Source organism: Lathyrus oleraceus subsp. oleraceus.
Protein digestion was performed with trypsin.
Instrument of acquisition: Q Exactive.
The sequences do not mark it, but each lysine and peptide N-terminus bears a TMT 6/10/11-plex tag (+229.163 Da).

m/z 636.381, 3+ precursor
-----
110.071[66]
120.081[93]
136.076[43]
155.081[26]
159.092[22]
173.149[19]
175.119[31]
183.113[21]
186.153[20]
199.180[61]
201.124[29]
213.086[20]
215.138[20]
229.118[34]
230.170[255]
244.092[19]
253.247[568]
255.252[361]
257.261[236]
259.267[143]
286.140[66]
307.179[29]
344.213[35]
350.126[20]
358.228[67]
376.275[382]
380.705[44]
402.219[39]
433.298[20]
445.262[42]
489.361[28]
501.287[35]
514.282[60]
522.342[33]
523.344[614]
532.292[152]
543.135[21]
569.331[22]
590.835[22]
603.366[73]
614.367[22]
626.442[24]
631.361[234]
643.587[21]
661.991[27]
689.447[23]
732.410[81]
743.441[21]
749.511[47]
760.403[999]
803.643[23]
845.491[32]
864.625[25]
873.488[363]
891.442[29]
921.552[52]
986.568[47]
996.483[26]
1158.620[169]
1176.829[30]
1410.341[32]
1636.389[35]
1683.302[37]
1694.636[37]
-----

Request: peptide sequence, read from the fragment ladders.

Precursor m/z 636.381, charge 3+, neutral mass 1906.121 Da.

The y series is read from the C-terminus and starts from water plus a proton (19.018):
y1 376.275: +357.257 = K(+229.16)
y2 523.344: +147.069 = F
y4 749.511: +226.167 = a mass that would fit L/I + L/I
y6 921.552: +172.041 = possibly D + G (order not shown)
MH+ minus the last y ion: 985.58 = a stretch that the mass alone does not identify

For the b series, read from the N-terminus and start from a proton (1.007):
b1 358.228: +357.221 = Q with the terminal +229.16
b2 445.262: +87.034 = S
b3 532.292: +87.030 = S
b4 631.361: +99.069 = V
b5 760.403: +129.042 = E
b6 873.488: +113.085 = L/I
b7 986.568: +113.080 = L/I
b9 1158.620: +172.052 = possibly D + G (order not shown)

These steps get as far as QSSVELL[gap 172.052][gap 226.167]FK, leaving the gaps open. Any L could be I.

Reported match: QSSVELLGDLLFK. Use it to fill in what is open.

172.052: GD, 172.048 by calculation
226.167: LL, 226.168 by calculation
Peptide mass: 1906.118 Da (calculated).

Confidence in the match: confident, 99%
Marked peaks: imm(F) (120.081), int(VE-CO) (201.124), int(VE) (229.118), cleaved tag (230.170), int(LGD) (286.140), b1 (358.228), y1 (376.275), b2 (445.262), b3-H2O (514.282), y2 (523.344), b3 (532.292), a4 (603.366), b4 (631.361), a5 (732.410), y4 (749.511), b5 (760.403), a6 (845.491), b6 (873.488), y6 (921.552), b7 (986.568), b9 (1158.620)